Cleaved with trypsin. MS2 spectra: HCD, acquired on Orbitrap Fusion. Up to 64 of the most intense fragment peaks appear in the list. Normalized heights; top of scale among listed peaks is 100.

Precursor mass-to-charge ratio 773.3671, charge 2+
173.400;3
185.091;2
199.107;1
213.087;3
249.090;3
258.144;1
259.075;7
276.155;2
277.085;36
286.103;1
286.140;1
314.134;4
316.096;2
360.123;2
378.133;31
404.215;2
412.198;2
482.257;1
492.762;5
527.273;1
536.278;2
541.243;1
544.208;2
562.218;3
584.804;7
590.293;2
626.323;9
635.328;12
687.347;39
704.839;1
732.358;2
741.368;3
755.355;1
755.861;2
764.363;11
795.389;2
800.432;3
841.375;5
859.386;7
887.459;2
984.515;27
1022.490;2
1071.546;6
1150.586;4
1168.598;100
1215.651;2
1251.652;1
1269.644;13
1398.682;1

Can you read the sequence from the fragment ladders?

The neutral mass calculated from the precursor m/z 773.3671 and charge 2+ is 1544.720 Da.

y ions read from the C-terminal end; the starting point is water plus a proton (19.018):
y2 276.155: +257.137 = a gap that may be E + K, or R + T (this step gives no order)
y3 404.215: +128.060 = Q
y4 590.293: +186.078 = W
y5 687.347: +97.054 = P
y6 800.432: +113.085 = L/I
y7 887.459: +87.027 = S
y8 984.515: +97.056 = P
y9 1071.546: +87.031 = S
y10 1168.598: +97.052 = P
y11 1269.644: +101.046 = T
y12 1398.682: +129.038 = E
Spacing between the final y ion and MH+: 147.04 = M(+15.99)

Here is the b series, read from the N-terminus and starting from a proton (1.007):
b2 277.085: +276.078 = a gap that may be E + M(+15.99) (this step gives no order)
b3 378.133: +101.048 = T
b5 562.218: +184.085 = a gap that may be P + S (this step gives no order)
b ion 859.386: +297.168 = an unread stretch

Combined: M(ox)ETPSPSLPWQ[257.137 Da]. These steps give only the mass of each gap. Leu and Ile weigh the same, so both are written L.

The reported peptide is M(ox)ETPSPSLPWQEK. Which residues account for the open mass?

The gap of 257.137 is EK, calculated 257.138.
Calculated mass 1544.718 Da; observed 1544.720 Da.

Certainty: 99%
Peak labels: PS internal = 185.091; TP internal = 199.107; b2-CH4SO = 213.087; a2 = 249.090; y2-H2O = 258.144; b2-H2O = 259.075; y2 = 276.155; b2 = 277.085; TPS internal = 286.140; b3-CH4SO = 314.134; b3-H2O = 360.123; b3 = 378.133; y3 = 404.215; PWQ internal = 412.198; PSPSL internal = 482.257; y8²⁺ = 492.762; y9-H2O²⁺ = 527.273; y9²⁺ = 536.278; PWQE internal = 541.243; b5-H2O = 544.208; b5 = 562.218; y10²⁺ = 584.804; y4 = 590.293; y11-H2O²⁺ = 626.323; y11²⁺ = 635.328; y5 = 687.347; precursor-CH4SO²⁺ = 741.368; precursor-H2O²⁺ = 764.363; b8-CH4SO = 795.389; y6 = 800.432; b8-H2O = 841.375; b8 = 859.386; y7 = 887.459; y8 = 984.515; y9 = 1071.546; y10-H2O = 1150.586; y10 = 1168.598; y11 = 1269.644; y12 = 1398.682